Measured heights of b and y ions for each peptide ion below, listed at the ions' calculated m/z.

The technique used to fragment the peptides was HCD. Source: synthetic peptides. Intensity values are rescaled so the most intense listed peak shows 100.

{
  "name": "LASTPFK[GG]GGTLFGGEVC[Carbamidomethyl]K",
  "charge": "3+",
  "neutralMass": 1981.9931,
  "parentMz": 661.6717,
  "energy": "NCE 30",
  "mz": [147.11, 185.13, 268.13, 272.16, 307.14, 373.21, 398.69, 406.21, 455.23, 470.26, 487.26, 535.25, 592.28, 617.33, 649.30, 683.84, 757.38, 796.37, 805.90, 856.43, 859.47, 899.94, 909.45, 916.49, 935.46, 973.51, 1010.50, 1067.52, 1074.56, 1124.54, 1187.64, 1366.68],
  "intensity": [7, 48, 2, 8, 34, 4, 8, 16, 1, 1, 22, 4, 15, 2, 79, 11, 8, 71, 100, 9, 3, 5, 13, 4, 5, 1, 5, 6, 4, 27, 2, 5],
  "annotation": ["y1", "b2", "y4(2+)", "b3", "y2", "b4", "y7(2+)", "y3", "y8(2+)", "b5", "b9(2+)", "y4", "y5", "b6", "y6", "y12(2+)", "y13(2+)", "y7", "y14(2+)", "y15(2+)", "b7", "y16(2+)", "y8", "b8", "y17(2+)", "b9", "y9", "y10", "b10", "y11", "b11", "y12"]
}

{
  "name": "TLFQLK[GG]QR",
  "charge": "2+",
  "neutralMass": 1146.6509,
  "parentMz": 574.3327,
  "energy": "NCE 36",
  "mz": [175.12, 215.14, 303.18, 329.70, 362.21, 467.27, 545.32, 658.40, 786.46, 933.53, 1046.61],
  "intensity": [14, 36, 15, 1, 5, 4, 35, 61, 59, 100, 3],
  "annotation": ["y1", "b2", "y2", "y4(2+)", "b3", "y6(2+)", "y3", "y4", "y5", "y6", "y7"]
}

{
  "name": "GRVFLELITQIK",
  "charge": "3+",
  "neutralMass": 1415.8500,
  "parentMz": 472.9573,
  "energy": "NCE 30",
  "mz": [147.11, 260.20, 287.18, 301.70, 313.20, 351.70, 388.26, 408.24, 460.27, 489.30, 573.35, 602.39, 702.39, 715.47, 815.48, 844.51],
  "intensity": [9, 17, 2, 7, 2, 2, 5, 1, 30, 77, 34, 61, 100, 28, 40, 9],
  "annotation": ["y1", "y2", "b5(2+)", "y5(2+)", "b3", "b6(2+)", "y3", "b7(2+)", "b4", "y4", "b5", "y5", "b6", "y6", "b7", "y7"]
}

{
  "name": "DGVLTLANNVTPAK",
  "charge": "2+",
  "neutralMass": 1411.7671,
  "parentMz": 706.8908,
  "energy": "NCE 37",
  "mz": [147.11, 173.06, 218.15, 272.12, 315.20, 385.21, 416.25, 486.26, 515.32, 629.36, 670.38, 743.40, 814.44, 927.53, 1028.57, 1141.66],
  "intensity": [17, 16, 15, 76, 100, 6, 43, 6, 7, 7, 1, 15, 32, 20, 24, 8],
  "annotation": ["y1", "b2", "y2", "b3", "y3", "b4", "y4", "b5", "y5", "y6", "b7", "y7", "y8", "y9", "y10", "y11"]
}